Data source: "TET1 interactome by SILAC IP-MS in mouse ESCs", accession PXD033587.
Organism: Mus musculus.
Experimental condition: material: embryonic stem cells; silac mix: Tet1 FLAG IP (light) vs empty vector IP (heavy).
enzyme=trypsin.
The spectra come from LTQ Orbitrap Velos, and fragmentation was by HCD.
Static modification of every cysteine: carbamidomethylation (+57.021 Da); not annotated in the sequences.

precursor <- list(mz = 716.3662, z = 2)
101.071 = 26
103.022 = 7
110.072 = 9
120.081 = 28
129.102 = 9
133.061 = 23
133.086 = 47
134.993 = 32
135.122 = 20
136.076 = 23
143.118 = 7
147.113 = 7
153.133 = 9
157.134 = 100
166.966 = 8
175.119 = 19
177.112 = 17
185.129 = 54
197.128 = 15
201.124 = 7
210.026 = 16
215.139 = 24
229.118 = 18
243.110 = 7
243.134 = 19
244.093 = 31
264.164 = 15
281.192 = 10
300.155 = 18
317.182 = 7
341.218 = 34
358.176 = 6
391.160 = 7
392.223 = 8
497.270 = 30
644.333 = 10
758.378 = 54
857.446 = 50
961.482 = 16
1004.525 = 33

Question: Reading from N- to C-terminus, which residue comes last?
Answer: K = lysine.

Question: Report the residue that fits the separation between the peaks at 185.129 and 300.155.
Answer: The peaks are 115.026 apart, matching aspartate (D) with residue mass 115.027.

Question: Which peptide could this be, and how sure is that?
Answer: ALDQFVNFSEQK[Label:13C(6)]
Match probability: 99%

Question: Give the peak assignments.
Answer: 101.071 [Imm-Q]; 120.081 [Imm-F]; 135.122 [y1-H2O]; 153.133 [y1]; 157.134 [a2]; 185.129 [b2]; 201.124 [internal LD-CO]; 229.118 [internal LD]; 244.093 [internal DQ]; 264.164 [y2-NH3]; 281.192 [y2]; 300.155 [b3]; 391.160 [internal DQF]; 392.223 [y3-H2O]; 497.270 [y4]; 644.333 [y5]; 758.378 [y6]; 857.446 [y7]

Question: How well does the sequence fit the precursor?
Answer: That is an error of +2.9 ppm, since the calculated m/z is 716.3641.

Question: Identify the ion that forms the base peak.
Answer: For m/z 157.134, the assignment is a2: the first 2 residues (AL), charge 1+, minus CO.

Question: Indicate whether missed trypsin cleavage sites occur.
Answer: Count: 0.